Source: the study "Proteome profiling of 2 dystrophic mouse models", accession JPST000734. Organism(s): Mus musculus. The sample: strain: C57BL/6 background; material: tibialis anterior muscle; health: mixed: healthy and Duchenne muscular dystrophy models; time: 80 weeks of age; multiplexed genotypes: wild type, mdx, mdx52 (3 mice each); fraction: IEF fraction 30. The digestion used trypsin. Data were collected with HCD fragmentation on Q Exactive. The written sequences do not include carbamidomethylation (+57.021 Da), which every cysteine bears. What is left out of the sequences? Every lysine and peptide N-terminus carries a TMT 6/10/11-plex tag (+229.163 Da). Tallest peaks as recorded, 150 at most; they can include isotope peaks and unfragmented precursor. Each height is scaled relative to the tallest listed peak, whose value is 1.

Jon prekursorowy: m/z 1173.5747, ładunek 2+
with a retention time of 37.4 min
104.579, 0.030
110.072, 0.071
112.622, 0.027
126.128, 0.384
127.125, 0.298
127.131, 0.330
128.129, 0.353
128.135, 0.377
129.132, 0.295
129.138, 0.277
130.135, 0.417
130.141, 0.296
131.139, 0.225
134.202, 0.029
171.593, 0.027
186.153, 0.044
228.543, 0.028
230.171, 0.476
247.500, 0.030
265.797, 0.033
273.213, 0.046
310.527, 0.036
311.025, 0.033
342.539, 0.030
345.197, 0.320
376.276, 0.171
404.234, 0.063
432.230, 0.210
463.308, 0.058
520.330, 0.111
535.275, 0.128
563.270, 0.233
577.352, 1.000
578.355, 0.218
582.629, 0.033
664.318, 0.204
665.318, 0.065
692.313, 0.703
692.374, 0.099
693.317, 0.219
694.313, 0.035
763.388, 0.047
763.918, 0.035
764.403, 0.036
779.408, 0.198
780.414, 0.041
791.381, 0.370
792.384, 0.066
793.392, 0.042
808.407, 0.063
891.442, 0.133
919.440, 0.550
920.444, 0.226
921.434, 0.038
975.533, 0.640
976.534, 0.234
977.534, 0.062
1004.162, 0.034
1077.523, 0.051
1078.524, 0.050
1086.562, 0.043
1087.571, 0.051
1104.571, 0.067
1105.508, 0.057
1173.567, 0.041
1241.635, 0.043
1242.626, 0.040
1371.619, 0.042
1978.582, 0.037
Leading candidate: DSMEVQWHEPVSDGGSK 0.99
Modifications: only the fixed ones; Bond coverage: 15 of 16; Precursor neutral mass: 2345.135 Da; Order not shown by the fragments: P10-V11
Labelled peaks:
mz,ion
110.07,H immonium
126.13,tag reporter
127.13,tag reporter
127.13,tag reporter
128.13,tag reporter
128.14,tag reporter
129.13,tag reporter
129.14,tag reporter
130.14,tag reporter
130.14,tag reporter
131.14,tag reporter
230.17,whole tag
345.20,b1
376.28,y1
404.23,a2
432.23,b2
463.31,y2
520.33,y3
535.28,a3
563.27,b3
577.35,y4
578.36,y4 iso1
664.32,a4
665.32,a4 iso1
692.31,b4
692.37,y5
693.32,b4 iso1
763.39,a5
779.41,y6
780.41,y6 iso1
791.38,b5
792.38,b5 iso1
793.39,b5 iso2
891.44,a6
919.44,b6
920.44,b6 iso1
975.53,y8
976.53,y8 iso1
977.53,y8 iso2
1086.56,y9-18
1087.57,y9-18 iso1
1104.57,y9
1241.64,y10
1371.62,b9